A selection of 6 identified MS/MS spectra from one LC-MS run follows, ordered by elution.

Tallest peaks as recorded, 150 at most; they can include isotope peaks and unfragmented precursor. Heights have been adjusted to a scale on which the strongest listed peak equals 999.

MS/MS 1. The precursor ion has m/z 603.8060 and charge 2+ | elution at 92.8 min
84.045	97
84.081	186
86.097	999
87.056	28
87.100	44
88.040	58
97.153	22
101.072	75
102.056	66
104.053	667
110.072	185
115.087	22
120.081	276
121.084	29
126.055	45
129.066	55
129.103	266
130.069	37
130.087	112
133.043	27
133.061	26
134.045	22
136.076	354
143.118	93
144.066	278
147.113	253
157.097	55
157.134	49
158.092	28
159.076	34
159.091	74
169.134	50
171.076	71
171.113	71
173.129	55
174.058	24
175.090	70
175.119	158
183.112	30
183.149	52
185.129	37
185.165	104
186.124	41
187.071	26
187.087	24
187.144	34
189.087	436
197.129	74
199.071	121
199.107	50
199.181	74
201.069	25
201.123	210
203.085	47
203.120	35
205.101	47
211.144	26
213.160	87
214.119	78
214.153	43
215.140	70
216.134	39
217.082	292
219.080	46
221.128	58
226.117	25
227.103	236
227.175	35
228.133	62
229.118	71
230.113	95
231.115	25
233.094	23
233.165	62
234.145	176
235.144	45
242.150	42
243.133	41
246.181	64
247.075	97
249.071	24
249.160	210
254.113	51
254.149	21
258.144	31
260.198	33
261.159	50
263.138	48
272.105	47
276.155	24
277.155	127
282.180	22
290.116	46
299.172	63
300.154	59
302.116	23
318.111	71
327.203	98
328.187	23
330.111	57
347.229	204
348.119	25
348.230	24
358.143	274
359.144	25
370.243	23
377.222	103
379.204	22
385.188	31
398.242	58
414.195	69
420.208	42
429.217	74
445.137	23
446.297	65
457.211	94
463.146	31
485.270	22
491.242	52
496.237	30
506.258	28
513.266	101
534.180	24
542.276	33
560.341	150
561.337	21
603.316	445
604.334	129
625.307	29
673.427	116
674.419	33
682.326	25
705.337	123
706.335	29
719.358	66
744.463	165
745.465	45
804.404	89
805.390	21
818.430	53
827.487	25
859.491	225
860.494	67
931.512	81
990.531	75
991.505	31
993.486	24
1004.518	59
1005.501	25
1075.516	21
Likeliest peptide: DTMDAINVLSK
Confidence: near certain
Fragment ions: imm K-NH3 = 84.081, imm L/I = 86.097, imm N = 87.056, imm L/I 13C = 87.100, a1 = 88.040, imm M = 104.053, y1-H2O = 129.103, y1-NH3 = 130.087, y1 = 147.113, a2 = 189.087, b2-H2O = 199.071, y2-H2O = 216.134, b2 = 217.082, y2 = 234.145, internal-AIN = 299.172, internal-DAI = 300.154, internal-MDA = 318.111, internal-INV = 327.203, b3-H2O = 330.111, y3 = 347.229, b3 = 348.119, y3 13C = 348.230, internal-AINV = 398.242, b4-H2O = 445.137, y4 = 446.297, b4 = 463.146, y5 = 560.341, y6 = 673.427, y7 = 744.463, y7 13C = 745.465, y8 = 859.491, y8 13C = 860.494, y9 = 990.531

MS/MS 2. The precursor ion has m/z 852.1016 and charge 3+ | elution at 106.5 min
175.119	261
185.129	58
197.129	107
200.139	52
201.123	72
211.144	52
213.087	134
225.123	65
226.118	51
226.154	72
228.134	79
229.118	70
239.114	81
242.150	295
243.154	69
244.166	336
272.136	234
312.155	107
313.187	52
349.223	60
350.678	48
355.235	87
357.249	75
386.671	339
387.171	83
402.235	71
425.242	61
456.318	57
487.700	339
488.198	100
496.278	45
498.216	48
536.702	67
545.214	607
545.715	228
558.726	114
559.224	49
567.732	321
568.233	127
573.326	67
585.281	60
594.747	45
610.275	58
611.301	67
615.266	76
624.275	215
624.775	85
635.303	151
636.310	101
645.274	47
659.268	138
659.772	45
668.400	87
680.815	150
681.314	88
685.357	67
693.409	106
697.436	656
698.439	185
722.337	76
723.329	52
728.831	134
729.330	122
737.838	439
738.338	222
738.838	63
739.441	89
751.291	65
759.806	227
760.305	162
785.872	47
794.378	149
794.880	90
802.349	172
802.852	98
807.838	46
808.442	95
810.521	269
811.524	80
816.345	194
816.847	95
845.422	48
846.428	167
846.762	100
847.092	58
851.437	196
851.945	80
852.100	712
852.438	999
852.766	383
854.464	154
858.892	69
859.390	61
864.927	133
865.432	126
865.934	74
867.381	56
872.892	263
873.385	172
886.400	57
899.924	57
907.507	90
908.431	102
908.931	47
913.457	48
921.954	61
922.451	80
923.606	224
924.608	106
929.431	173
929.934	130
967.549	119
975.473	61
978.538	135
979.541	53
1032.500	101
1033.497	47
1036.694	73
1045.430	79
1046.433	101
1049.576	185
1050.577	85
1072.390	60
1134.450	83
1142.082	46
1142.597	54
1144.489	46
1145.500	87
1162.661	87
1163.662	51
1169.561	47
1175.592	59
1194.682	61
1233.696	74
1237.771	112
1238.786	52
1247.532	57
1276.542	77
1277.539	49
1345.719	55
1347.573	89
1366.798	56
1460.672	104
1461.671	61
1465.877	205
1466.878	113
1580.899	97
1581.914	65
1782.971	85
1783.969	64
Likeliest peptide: RDRDNDSDDVESNLLLPAGIALR
Confidence: near certain
Fragment ions: y1 = 175.119, internal-PAG = 226.118, internal-AGI = 242.150, internal-AGI 13C = 243.154, b2 = 272.136, internal-AGIA = 313.187, y7^2 = 349.223, internal-GIAL = 355.235, b6^2 = 386.671, b6^2 13C = 387.171, b8^2 = 487.700, b8^2 13C = 488.198, b9-NH3^2 = 536.702, b9^2 = 545.214, b9^2 13C = 545.715, b10^2 = 594.747, b11^2 = 659.268, b11^2 13C = 659.772, y7 = 697.436, y7 13C = 698.439, b13-NH3^2 = 751.291, b13^2 = 759.806, b13^2 13C = 760.305, b14-NH3^2 = 807.838, y8 = 810.521, y8 13C = 811.524, b14^2 = 816.345, b14^2 13C = 816.847, precursor-NH3^3 = 846.428, precursor-NH3^3 13C = 846.762, precursor-NH3^3 13C2 = 847.092, precursor^3 = 852.100, precursor^3 13C = 852.438, precursor^3 13C2 = 852.766, b15^2 = 872.892, y9 = 923.606, y9 13C = 924.608, b16^2 = 929.431, b16^2 13C = 929.934, y10 = 1036.694, b9-NH3 = 1072.390, y21^2 = 1142.082, y12 = 1237.771, y13 = 1366.798, y14 = 1465.877, y14 13C = 1466.878, y15 = 1580.899, y15 13C = 1581.914, y17 = 1782.971, y17 13C = 1783.969

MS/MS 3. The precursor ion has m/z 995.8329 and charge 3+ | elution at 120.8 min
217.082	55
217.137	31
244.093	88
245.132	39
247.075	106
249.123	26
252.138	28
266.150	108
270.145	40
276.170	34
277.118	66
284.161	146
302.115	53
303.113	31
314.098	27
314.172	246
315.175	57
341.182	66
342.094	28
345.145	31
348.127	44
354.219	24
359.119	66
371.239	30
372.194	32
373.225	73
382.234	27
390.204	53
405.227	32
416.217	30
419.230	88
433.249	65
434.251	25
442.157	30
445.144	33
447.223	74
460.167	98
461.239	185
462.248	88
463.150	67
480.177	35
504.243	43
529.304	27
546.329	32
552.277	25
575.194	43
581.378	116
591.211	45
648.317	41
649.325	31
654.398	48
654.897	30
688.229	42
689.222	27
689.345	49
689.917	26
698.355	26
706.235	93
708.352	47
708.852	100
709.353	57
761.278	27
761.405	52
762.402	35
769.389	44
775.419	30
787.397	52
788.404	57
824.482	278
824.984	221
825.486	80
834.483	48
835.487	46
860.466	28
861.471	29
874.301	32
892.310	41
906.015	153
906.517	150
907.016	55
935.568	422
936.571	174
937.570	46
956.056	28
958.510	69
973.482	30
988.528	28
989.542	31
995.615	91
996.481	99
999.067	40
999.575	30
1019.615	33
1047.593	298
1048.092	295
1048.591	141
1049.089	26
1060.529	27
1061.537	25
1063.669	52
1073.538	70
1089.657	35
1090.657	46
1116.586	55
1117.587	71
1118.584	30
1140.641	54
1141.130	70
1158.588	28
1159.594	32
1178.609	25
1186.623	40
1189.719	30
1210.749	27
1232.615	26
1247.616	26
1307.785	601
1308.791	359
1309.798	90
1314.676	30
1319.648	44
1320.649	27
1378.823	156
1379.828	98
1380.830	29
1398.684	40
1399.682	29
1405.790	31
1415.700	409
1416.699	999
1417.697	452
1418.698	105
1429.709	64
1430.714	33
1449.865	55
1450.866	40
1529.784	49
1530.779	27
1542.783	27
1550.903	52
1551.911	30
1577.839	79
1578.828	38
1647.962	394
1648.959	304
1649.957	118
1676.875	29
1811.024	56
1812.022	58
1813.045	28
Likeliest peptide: MDTDQDWPSVYPTAAPFKPSAVPLPVR
Confidence: near certain
Fragment ions: b2 = 247.075, internal-PSV-H2O = 266.150, internal-PTA = 270.145, internal-PSV = 284.161, internal-PTAA = 341.182, b3 = 348.127, y3-NH3 = 354.219, internal-DQD = 359.119, y3 = 371.239, internal-PFK = 373.225, b4-H2O = 445.144, internal-PSVY = 447.223, internal-DTDQ = 460.167, internal-VYPT = 461.239, b4 = 463.150, y5 = 581.378, b5 = 591.211, y12^2 = 654.398, y12^2 13C = 654.897, b6-H2O = 688.229, y13^2 = 689.917, b6 = 706.235, y16^2 = 824.482, y16^2 13C = 824.984, y16^2 13C2 = 825.486, b7-H2O = 874.301, b7 = 892.310, y17^2 = 906.015, y17^2 13C = 906.517, y17^2 13C2 = 907.016, y9 = 935.568, y9 13C = 936.571, y9 13C2 = 937.570, y19^2 = 999.067, y19^2 13C = 999.575, y20^2 = 1047.593, y20^2 13C = 1048.092, y20^2 13C2 = 1048.591, y20^2 13C3 = 1049.089, y10 = 1063.669, y21^2 = 1140.641, y11 = 1210.749, y12 = 1307.785, y12 13C = 1308.791, y12 13C2 = 1309.798, y13 = 1378.823, y13 13C = 1379.828, y13 13C2 = 1380.830, y14 = 1449.865, y14 13C = 1450.866, y15 = 1550.903, y15 13C = 1551.911, y16 = 1647.962, y16 13C = 1648.959, y16 13C2 = 1649.957, y17 = 1811.024, y17 13C = 1812.022

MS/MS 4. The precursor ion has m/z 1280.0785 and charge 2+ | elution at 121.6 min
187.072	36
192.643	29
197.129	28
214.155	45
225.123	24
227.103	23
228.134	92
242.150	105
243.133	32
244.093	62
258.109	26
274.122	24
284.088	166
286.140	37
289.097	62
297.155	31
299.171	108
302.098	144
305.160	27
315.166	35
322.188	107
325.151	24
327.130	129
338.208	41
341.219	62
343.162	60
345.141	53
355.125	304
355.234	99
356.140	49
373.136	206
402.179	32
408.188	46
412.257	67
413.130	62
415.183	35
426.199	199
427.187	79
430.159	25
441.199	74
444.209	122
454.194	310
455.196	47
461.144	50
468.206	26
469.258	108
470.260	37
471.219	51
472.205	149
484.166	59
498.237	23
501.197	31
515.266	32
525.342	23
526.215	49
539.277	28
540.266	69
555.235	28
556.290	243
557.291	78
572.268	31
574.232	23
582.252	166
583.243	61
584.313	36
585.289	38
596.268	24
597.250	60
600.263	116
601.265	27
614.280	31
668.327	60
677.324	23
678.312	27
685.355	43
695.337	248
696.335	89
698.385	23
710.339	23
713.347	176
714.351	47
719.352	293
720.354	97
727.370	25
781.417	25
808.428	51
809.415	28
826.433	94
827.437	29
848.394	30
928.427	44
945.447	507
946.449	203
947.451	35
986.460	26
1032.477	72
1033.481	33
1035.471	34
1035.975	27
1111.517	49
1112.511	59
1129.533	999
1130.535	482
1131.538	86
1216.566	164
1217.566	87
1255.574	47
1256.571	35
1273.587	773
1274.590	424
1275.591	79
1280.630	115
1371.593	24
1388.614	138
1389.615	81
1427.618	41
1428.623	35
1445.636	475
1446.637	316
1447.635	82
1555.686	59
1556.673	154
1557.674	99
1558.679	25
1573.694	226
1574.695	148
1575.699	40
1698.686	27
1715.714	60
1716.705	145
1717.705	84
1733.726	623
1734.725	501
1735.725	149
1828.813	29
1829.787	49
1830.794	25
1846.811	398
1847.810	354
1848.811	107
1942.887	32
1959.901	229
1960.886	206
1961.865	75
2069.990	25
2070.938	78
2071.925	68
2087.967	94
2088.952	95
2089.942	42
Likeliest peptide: EGDAVQLLC[Carbamidomethyl]QGDGSPSPEYSFFR
Confidence: near certain
Fragment ions: b2 = 187.072, internal-QL-CO = 214.155, internal-PE = 227.103, internal-VQ = 228.134, internal-QL = 242.150, internal-GDA = 244.093, internal-LC[Carbamidomethyl] = 274.122, b3-H2O = 284.088, internal-DAV = 286.140, internal-C[Carbamidomethyl]Q = 289.097, internal-AVQ = 299.171, b3 = 302.098, y2-NH3 = 305.160, y2 = 322.188, internal-VQL = 341.219, internal-GDAV = 343.162, a4 = 345.141, b4-H2O = 355.125, internal-QLL = 355.234, b4 = 373.136, internal-LC[Carbamidomethyl]Q = 402.179, internal-AVQL = 412.257, a5 = 444.209, b5-H2O = 454.194, b5-H2O 13C = 455.196, internal-C[Carbamidomethyl]QGD = 461.144, y3 = 469.258, y3 13C = 470.260, b5 = 472.205, internal-QLLC[Carbamidomethyl] = 515.266, y4 = 556.290, y4 13C = 557.291, a6 = 572.268, b6-H2O = 582.252, b6 = 600.263, b6 13C = 601.265, a7 = 685.355, b7-H2O = 695.337, b7-H2O 13C = 696.335, b7 = 713.347, b7 13C = 714.351, y5 = 719.352, y5 13C = 720.354, b8-H2O = 808.428, b8 = 826.433, b8 13C = 827.437, y6 = 848.394, y7-NH3 = 928.427, y7 = 945.447, y7 13C = 946.449, y7 13C2 = 947.451, b9 = 986.460, y8 = 1032.477, y8 13C = 1033.481, y18-H2O^2 = 1035.471, y18-H2O^2 13C = 1035.975, y9-H2O = 1111.517, y9-NH3 = 1112.511, y9 = 1129.533, y9 13C = 1130.535, y9 13C2 = 1131.538, y10 = 1216.566, y10 13C = 1217.566, y11-H2O = 1255.574, y11-H2O 13C = 1256.571, y11 = 1273.587, y11 13C = 1274.590, y11 13C2 = 1275.591, y12-NH3 = 1371.593, y12 = 1388.614, y12 13C = 1389.615, y13-H2O = 1427.618, y13-H2O 13C = 1428.623, y13 = 1445.636, y13 13C = 1446.637, y13 13C2 = 1447.635, y14-H2O = 1555.686, y14-NH3 = 1556.673, y14-NH3 13C = 1557.674, y14-NH3 13C2 = 1558.679, y14 = 1573.694, y14 13C = 1574.695, y14 13C2 = 1575.699, y15-H2O = 1715.714, y15-NH3 = 1716.705, y15-NH3 13C = 1717.705, y15 = 1733.726, y15 13C = 1734.725, y15 13C2 = 1735.725, y16-H2O = 1828.813, y16-NH3 = 1829.787, y16-NH3 13C = 1830.794, y16 = 1846.811, y16 13C = 1847.810, y16 13C2 = 1848.811, y17 = 1959.901, y18-NH3 = 2070.938, y18-NH3 13C = 2071.925, y18 = 2087.967

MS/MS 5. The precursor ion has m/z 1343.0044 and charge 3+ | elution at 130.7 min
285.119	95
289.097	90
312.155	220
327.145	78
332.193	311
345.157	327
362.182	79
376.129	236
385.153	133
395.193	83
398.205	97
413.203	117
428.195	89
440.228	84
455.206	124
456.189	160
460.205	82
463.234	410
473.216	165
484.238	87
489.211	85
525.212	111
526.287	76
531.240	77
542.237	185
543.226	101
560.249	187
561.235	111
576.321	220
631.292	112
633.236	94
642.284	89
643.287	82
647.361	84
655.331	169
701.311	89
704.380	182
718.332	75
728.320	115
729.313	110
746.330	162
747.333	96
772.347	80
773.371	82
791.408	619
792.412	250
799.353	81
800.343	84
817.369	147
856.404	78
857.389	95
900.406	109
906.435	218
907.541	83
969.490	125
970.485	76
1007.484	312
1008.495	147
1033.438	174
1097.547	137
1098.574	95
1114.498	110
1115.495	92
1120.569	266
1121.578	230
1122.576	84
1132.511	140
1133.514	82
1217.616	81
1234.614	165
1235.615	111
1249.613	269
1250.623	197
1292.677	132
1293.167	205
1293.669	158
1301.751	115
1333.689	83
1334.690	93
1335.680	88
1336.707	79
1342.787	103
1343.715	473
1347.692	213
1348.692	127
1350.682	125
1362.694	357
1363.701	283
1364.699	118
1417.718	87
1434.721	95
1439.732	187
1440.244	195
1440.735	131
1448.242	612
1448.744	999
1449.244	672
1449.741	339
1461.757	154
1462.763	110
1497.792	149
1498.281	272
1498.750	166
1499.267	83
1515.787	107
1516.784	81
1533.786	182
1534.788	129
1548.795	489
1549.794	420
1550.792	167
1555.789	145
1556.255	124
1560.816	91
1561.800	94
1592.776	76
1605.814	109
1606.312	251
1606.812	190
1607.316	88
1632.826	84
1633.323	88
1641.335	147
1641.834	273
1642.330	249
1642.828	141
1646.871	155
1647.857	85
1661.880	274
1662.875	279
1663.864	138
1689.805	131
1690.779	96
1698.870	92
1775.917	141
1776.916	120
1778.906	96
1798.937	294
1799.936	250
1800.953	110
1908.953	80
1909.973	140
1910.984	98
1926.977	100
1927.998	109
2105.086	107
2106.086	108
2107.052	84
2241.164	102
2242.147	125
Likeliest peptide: WASQC[Carbamidomethyl]LATDVPVDTLESNLQHLSVLELTDSGALMANK
Confidence: near certain
Fragment ions: internal-QC[Carbamidomethyl] = 289.097, internal-DVP = 312.155, b3-H2O = 327.145, y3 = 332.193, b3 = 345.157, internal-SQC[Carbamidomethyl] = 376.129, internal-TDVP = 413.203, b4-H2O = 455.206, b4-NH3 = 456.189, y4 = 463.234, b4 = 473.216, internal-SQC[Carbamidomethyl]L = 489.211, internal-PVDTL = 526.287, y5 = 576.321, y6 = 647.361, internal-PVDTLE = 655.331, y7 = 704.380, a6 = 718.332, b6-H2O = 728.320, b6 = 746.330, b6 13C = 747.333, y8 = 791.408, y8 13C = 792.412, b7-H2O = 799.353, b7-NH3 = 800.343, b7 = 817.369, b8-H2O = 900.406, y9 = 906.435, y10 = 1007.484, y10 13C = 1008.495, b9 = 1033.438, b10-H2O = 1114.498, b10-H2O 13C = 1115.495, y11 = 1120.569, y11 13C = 1121.578, y11 13C2 = 1122.576, b10 = 1132.511, b10 13C = 1133.514, y12 = 1249.613, y12 13C = 1250.623, y24^2 = 1292.677, y13 = 1362.694, y13 13C = 1363.701, y13 13C2 = 1364.699, y27-NH3^2 = 1439.732, y27-NH3^2 13C = 1440.244, y27-NH3^2 13C2 = 1440.735, y27^2 = 1448.242, y27^2 13C = 1448.744, y27^2 13C2 = 1449.244, y27^2 13C3 = 1449.741, y14 = 1461.757, y14 13C = 1462.763, y15 = 1548.795, y15 13C = 1549.794, y15 13C2 = 1550.792, y30^2 = 1605.814, y30^2 13C = 1606.312, y30^2 13C2 = 1606.812, y30^2 13C3 = 1607.316, y31-NH3^2 = 1632.826, y31-NH3^2 13C = 1633.323, y31^2 = 1641.335, y31^2 13C = 1641.834, y31^2 13C2 = 1642.330, y31^2 13C3 = 1642.828, y16 = 1661.880, y16 13C = 1662.875, y16 13C2 = 1663.864, y17 = 1798.937, y17 13C = 1799.936, y17 13C2 = 1800.953, y18-NH3 = 1909.973, y18-NH3 13C = 1910.984, y21 = 2241.164

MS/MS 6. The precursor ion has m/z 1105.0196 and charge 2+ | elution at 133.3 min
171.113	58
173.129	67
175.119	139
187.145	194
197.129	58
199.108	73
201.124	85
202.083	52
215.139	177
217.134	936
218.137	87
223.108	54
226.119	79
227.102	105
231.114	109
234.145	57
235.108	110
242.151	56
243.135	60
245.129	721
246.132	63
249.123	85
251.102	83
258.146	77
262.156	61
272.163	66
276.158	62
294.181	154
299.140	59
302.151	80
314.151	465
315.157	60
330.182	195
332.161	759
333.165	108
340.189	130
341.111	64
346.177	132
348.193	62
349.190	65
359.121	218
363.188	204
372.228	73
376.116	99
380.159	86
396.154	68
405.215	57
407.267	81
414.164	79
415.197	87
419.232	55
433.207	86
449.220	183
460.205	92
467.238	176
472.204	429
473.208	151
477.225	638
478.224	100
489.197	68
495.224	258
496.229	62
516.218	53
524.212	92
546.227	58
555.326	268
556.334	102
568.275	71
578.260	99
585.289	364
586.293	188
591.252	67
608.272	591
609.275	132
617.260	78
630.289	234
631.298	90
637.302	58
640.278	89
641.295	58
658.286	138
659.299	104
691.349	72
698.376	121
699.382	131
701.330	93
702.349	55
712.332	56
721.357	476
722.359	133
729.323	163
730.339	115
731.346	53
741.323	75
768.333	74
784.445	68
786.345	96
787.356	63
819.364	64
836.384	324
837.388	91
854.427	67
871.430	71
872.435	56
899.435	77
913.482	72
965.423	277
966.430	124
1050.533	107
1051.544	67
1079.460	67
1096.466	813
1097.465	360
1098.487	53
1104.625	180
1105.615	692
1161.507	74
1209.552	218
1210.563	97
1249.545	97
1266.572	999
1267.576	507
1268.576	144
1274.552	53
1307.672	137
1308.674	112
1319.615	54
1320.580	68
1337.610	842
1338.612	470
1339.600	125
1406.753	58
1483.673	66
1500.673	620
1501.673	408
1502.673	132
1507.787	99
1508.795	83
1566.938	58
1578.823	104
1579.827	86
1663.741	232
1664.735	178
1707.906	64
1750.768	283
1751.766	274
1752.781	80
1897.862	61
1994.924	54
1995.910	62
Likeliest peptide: ITPFSYYAGIMEDIMNSEK
Confidence: near certain
Fragment ions: internal-GI = 171.113, a2 = 187.145, b2-H2O = 197.129, internal-TP = 199.108, internal-NS = 202.083, b2 = 215.139, internal-PF-CO = 217.134, internal-PF-CO 13C = 218.137, internal-SY-CO = 223.108, internal-FS = 235.108, internal-AGI = 242.151, internal-PF = 245.129, internal-PF 13C = 246.132, internal-SY = 251.102, y2-H2O = 258.146, y2 = 276.158, b3-H2O = 294.181, internal-GIM = 302.151, internal-PFS-H2O = 314.151, internal-PFS-H2O 13C = 315.157, internal-PFS = 332.161, internal-PFS 13C = 333.165, internal-TPF = 346.177, y3 = 363.188, internal-MED = 376.116, internal-SYY-H2O = 396.154, internal-YAGI = 405.215, internal-SYY = 414.164, internal-TPFS = 433.207, y4-NH3 = 460.205, internal-PFSY = 495.224, internal-PFSY 13C = 496.229, y5 = 608.272, y5 13C = 609.275, internal-PFSYY = 658.286, b6-H2O = 691.349, y6 = 721.357, y6 13C = 722.359, internal-PFSYYA = 729.323, y7-NH3 = 819.364, y7 = 836.384, y7 13C = 837.388, y8 = 965.423, y8 13C = 966.430, y9 = 1096.466, y9 13C = 1097.465, y10 = 1209.552, y10 13C = 1210.563, y11-NH3 = 1249.545, y11 = 1266.572, y11 13C = 1267.576, y11 13C2 = 1268.576, y12-NH3 = 1320.580, y12 = 1337.610, y12 13C = 1338.612, y13 = 1500.673, y13 13C = 1501.673, y13 13C2 = 1502.673, y14 = 1663.741, y14 13C = 1664.735, y15 = 1750.768, y15 13C = 1751.766, y15 13C2 = 1752.781

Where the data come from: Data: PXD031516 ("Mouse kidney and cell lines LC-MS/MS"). The specimen is from Mus musculus. The protease used was trypsin. MS/MS fragmentation: HCD.